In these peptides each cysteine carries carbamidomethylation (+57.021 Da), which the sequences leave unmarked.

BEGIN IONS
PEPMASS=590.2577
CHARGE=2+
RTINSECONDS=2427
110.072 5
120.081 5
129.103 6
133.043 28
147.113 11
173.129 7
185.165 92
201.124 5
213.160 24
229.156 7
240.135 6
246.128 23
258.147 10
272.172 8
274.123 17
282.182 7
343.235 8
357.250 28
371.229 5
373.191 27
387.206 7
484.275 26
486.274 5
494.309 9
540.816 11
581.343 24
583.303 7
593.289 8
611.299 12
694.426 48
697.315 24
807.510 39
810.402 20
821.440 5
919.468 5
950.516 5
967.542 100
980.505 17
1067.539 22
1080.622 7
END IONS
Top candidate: GYVDGWDDPR
Conf.: 60%
Other contenders: another sequence or form 40%
Neutral mass: 1178.501 Da
Fragment ions:
- y2, 272.17
- y3, 387.21
Likely co-fragmented peptide: VICILSHPIK, 2+, precursor 590.35. Ions: y1 147.11, b2 213.16, y3 357.25, b3 373.19, b4 486.27, y4 494.31, y5 581.34, y6 694.43, y7 807.51, y8 967.54, y9 1080.62

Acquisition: Derived from Danio rerio. The sample was digested using trypsin. Spectra were acquired by HCD fragmentation; the instrument was Q Exactive HF.